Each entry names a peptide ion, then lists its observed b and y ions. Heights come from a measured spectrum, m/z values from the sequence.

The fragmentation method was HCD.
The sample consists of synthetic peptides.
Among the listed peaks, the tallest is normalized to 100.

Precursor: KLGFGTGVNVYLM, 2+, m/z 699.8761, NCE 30
[973.547,100.00] = b10
[1136.610,87.99] = b11
[263.142,87.74] = y2
[874.478,47.58] = b9
[150.058,40.58] = y1
[487.277,38.72] = b10++
[437.743,24.19] = b9++
[760.435,13.82] = b8
[1249.694,10.30] = b12
[426.206,9.58] = y3
[568.809,8.25] = b11++
[604.345,6.54] = b6
[446.276,6.20] = b4
[242.186,5.91] = b2
[625.351,4.38] = b12++
[661.367,2.19] = b7
[299.208,2.11] = b3

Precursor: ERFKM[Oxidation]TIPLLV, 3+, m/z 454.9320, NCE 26
[566.813,100.00] = b9++
[118.086,56.98] = y1
[510.271,34.59] = b8++
[623.355,17.69] = b10++
[922.482,17.09] = b7
[461.744,16.85] = b7++
[231.170,13.84] = y2
[1132.618,5.14] = b9
[433.219,3.10] = b3

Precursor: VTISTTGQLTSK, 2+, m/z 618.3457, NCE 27
[922.484,100.00] = y9
[1035.568,52.54] = y10
[201.123,45.65] = b2
[835.452,38.13] = y8
[734.404,27.66] = y7
[633.357,23.33] = y6
[518.288,12.20] = y10++
[335.193,10.29] = y3
[1136.616,9.75] = y11
[234.145,8.94] = y2
[401.239,7.10] = b4
[448.277,5.62] = y4
[568.812,3.78] = y11++
[576.335,2.92] = y5
[147.113,2.84] = y1
[418.230,2.13] = y8++
[314.207,1.86] = b3
[901.499,1.11] = b9
[1002.547,0.97] = b10
[461.746,0.91] = y9++
[788.415,0.79] = b8
[603.335,0.77] = b6
[502.287,0.47] = b5

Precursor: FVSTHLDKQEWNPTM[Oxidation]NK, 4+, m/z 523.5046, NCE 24
[615.625,100.00] = y15+++
[606.292,35.35] = y5
[648.648,27.83] = y16+++
[247.144,16.86] = b2
[303.649,13.64] = y5++
[552.931,11.24] = y13+++
[147.113,4.98] = y1
[760.364,4.97] = y12++
[720.334,4.11] = y6
[509.239,4.03] = y4
[495.909,3.58] = b12+++
[703.822,3.36] = y11++
[743.360,3.32] = b12++
[610.954,3.19] = b15+++
[686.338,3.02] = b11++
[593.299,2.39] = b10++
[457.895,2.20] = b11+++
[360.671,2.17] = y6++
[408.191,2.08] = y3
[286.645,1.49] = b5++

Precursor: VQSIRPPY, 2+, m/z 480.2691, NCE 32
[732.404,100.00] = y6
[376.187,20.00] = y3
[228.134,14.27] = b2
[860.462,11.52] = y7
[645.372,9.84] = y5
[532.288,9.68] = y4
[279.134,5.24] = y2
[182.081,3.91] = y1
[584.352,2.38] = b5
[315.166,2.03] = b3
[430.735,0.65] = y7++
[341.206,0.41] = b6++

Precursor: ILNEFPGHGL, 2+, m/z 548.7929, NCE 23
[870.410,100.00] = y8
[480.257,64.40] = y5
[227.175,50.73] = b2
[627.325,40.21] = y6
[435.709,16.63] = y8++
[756.367,15.67] = y7
[470.261,14.56] = b4
[983.495,13.65] = y9
[492.251,13.43] = y9++
[341.218,12.61] = b3
[132.102,11.91] = y1
[617.329,9.01] = b5
[483.246,4.13] = b9++
[383.204,3.82] = y4
[454.735,1.92] = b8++
[965.484,1.61] = b9
[714.382,0.74] = b6
[908.462,0.67] = b8

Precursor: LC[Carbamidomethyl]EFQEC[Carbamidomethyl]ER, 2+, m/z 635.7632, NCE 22
[997.404,100.00] = y7
[274.122,95.85] = b2
[579.221,75.78] = y8++
[868.362,48.85] = y6
[403.165,40.21] = b3
[721.293,36.84] = y5
[593.235,35.79] = y4
[464.192,20.35] = y3
[550.233,13.10] = b4
[678.292,9.31] = b5
[175.119,8.26] = y1
[1157.435,7.84] = y8
[304.162,6.42] = y2
[807.334,5.30] = b6
[1096.407,2.43] = b8
[499.206,2.11] = y7++
[967.365,1.48] = b7
[434.685,0.63] = y6++
[361.150,0.42] = y5++

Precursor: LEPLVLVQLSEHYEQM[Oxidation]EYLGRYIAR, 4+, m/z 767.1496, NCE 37
[243.134,100.00] = b2
[175.119,70.90] = y1
[1087.520,55.13] = y17++
[1030.978,53.52] = y16++
[854.412,47.14] = y13++
[1151.550,43.87] = y18++
[922.941,39.04] = y14++
[506.290,32.35] = y8++
[987.462,28.22] = y15++
[725.349,26.78] = y17+++
[768.036,25.54] = y18+++
[772.880,20.53] = y12++
[801.058,20.35] = y19+++
[340.187,19.29] = b3
[615.630,18.49] = y14+++
[1201.084,18.07] = y19++
[838.753,15.15] = y20+++
[522.303,14.37] = y4
[687.655,12.71] = y16+++
[708.359,11.22] = y11++
[909.471,10.80] = y22+++
[246.156,10.74] = y2
[871.776,10.14] = y21+++

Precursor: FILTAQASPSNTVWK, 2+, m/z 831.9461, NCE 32
[831.436,100.00] = y7
[261.160,94.14] = b2
[918.468,58.64] = y8
[989.505,48.46] = y9
[1188.601,30.93] = y11
[1117.564,29.10] = y10
[333.192,28.37] = y2
[1289.648,28.17] = y12
[147.113,15.80] = y1
[374.244,14.05] = b3
[1402.733,12.10] = y13
[475.292,11.98] = b4
[432.261,9.26] = y3
[647.351,7.68] = y5
[533.308,7.48] = y4
[734.383,6.97] = y6
[546.329,4.97] = b5
[416.222,3.95] = y7++
[745.424,3.63] = b7